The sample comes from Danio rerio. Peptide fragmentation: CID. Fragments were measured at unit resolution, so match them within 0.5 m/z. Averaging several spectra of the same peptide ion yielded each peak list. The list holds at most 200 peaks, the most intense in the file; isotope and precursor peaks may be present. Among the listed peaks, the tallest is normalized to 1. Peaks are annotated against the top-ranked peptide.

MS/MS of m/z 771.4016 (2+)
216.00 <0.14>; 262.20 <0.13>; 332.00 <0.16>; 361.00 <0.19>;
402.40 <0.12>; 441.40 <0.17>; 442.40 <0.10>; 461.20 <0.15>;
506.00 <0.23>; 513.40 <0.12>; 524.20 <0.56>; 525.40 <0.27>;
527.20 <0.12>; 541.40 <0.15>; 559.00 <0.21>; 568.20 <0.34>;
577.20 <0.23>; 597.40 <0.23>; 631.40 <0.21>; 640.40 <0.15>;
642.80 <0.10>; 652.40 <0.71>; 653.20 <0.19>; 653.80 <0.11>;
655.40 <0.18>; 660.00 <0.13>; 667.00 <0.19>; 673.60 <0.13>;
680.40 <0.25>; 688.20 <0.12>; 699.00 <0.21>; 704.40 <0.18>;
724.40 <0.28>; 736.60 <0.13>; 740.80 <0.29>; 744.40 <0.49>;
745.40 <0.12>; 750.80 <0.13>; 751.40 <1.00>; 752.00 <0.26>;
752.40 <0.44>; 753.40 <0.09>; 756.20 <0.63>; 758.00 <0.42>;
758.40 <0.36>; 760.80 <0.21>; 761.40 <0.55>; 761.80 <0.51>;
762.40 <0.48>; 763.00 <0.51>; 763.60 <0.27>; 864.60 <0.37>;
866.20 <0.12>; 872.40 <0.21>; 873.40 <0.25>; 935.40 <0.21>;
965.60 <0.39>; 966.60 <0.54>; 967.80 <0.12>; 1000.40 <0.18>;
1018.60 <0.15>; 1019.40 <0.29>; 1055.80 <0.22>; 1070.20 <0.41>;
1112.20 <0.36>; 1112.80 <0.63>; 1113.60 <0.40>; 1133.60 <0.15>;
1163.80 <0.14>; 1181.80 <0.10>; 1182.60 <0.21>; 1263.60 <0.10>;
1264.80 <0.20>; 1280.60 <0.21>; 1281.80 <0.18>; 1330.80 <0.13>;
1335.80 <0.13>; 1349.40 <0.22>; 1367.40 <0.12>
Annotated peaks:
216.00: b_2
262.20: y_2
524.20: y_4
577.20: b_5
652.40: y_5
751.40: y_6
864.60: y_7
872.40: b_8-H2O
873.40: b_8-NH3
965.60: y_8
1018.60: b_9
1112.80: y_9
1181.80: b_10
1263.60: b_11-NH3
1280.60: b_11
Plausible peptides:
#1 SQDVFTLVQYVSR (99%)
Modifications: none
Elemental formula: C69H108N18O22
Calculated mass: 1540.7886 Da
Explained intensity: 25%